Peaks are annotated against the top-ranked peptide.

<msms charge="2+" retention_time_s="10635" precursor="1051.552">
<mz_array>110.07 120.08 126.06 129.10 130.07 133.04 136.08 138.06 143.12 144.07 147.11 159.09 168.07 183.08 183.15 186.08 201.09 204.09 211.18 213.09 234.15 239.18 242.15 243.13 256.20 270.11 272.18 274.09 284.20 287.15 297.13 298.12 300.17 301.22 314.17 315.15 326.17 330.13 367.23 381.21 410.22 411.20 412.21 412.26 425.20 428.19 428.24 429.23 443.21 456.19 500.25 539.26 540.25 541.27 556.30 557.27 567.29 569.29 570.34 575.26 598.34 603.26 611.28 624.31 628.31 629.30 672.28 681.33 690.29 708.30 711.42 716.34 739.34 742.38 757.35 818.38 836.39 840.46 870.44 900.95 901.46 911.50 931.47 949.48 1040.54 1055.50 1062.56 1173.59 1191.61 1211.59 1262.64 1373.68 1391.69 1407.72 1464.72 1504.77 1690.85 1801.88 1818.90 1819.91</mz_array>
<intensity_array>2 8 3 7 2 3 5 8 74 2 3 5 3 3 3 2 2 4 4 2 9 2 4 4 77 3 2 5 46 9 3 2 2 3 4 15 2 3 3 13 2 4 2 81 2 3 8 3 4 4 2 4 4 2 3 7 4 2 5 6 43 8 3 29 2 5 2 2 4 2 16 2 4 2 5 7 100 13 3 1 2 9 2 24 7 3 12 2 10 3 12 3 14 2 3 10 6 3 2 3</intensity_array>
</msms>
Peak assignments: y1 at 147.11; y2 at 234.15; y3 at 381.21; y4 at 567.29; y5 at 624.31; y6 at 739.34; y7 at 836.39; y8 at 949.48; y9 at 1062.56; y10 at 1191.61; y11 at 1262.64; y12 at 1391.69; y13 at 1504.77; y14 at 1690.85; y15 at 1818.90; b2 at 284.20; b3 at 412.26; b4 at 598.34; b5 at 711.42; b6 at 840.46; b7 at 911.50; b8 at 1040.54; y1-H2O at 129.10; y7-H2O at 818.38; y8-H2O at 931.47; y10-H2O at 1173.59; y12-H2O at 1373.68; y15-NH3 at 1801.88; y15-H2O^2 at 900.95; a1 at 143.12; a2 at 256.20; a4 at 570.34; internal EA-H2O at 183.08; internal EA at 201.09; internal PD at 213.09; internal IQ at 242.15; internal LE at 243.13; internal PDG at 270.11; internal WL-CO at 272.18; internal QW-CO at 287.15; internal WL at 300.17; internal LEA at 314.17; internal QW at 315.15; internal IPD at 326.17; internal EAE at 330.13; internal LEAE at 443.21; internal PDGW at 456.19; internal WLEA at 500.25; internal QWLE at 557.27; internal PDGWF at 603.26; internal PDGWFS at 690.29; Imm-F at 120.08; Imm-W at 159.09; y15-H2O^2 iso1 at 901.46; y15 iso1 at 1819.91
Candidate peptides:
1. (+57.02)-IIQWLEAEIIPDGWFSK, probability 75%
Neutral mass: 2101.089 Da

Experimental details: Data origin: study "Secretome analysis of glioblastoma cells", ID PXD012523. Species of origin: Homo sapiens. Recorded for this sample: strain: LN308 glioblastoma cell line; material: conditioned medium (secretome); medium: serum-free DMEM; extract: ethanol-precipitated proteins, tryptic digest. Protein cleavage by trypsin. MS/MS on Q Exactive, fragmentation by HCD.